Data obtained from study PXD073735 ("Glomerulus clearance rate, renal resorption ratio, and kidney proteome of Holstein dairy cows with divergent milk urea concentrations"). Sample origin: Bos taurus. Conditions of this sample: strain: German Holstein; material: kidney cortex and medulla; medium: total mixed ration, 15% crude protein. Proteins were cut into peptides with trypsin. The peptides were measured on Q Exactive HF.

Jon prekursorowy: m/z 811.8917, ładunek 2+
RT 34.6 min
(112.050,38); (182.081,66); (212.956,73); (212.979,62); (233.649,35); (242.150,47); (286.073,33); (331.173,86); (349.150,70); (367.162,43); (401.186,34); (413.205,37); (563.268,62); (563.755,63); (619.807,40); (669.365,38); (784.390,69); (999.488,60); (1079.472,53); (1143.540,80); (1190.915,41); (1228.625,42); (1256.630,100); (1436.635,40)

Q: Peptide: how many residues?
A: Peptide length = 15 residues.

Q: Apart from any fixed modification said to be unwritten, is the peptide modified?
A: The answer is no.

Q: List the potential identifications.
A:
#1 SSRPIQDSQGSLQGY [99%]

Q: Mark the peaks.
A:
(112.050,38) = unknown; (182.081,66) = y(1); (212.956,73) = unknown; (212.979,62) = unknown; (233.649,35) = unknown; (242.150,47) = int(IQ); (286.073,33) = unknown; (331.173,86) = b(3); (349.150,70) = y(3)-H2O; (367.162,43) = y(3); (401.186,34) = unknown; (413.205,37) = unknown; (563.268,62) = b(11)-H2O^2; (563.755,63) = b(11)-NH3^2; (619.807,40) = b(12)-H2O^2; (669.365,38) = b(6); (784.390,69) = b(7); (999.488,60) = b(9); (1079.472,53) = unknown; (1143.540,80) = b(11); (1190.915,41) = unknown; (1228.625,42) = a(12); (1256.630,100) = b(12); (1436.635,40) = unknown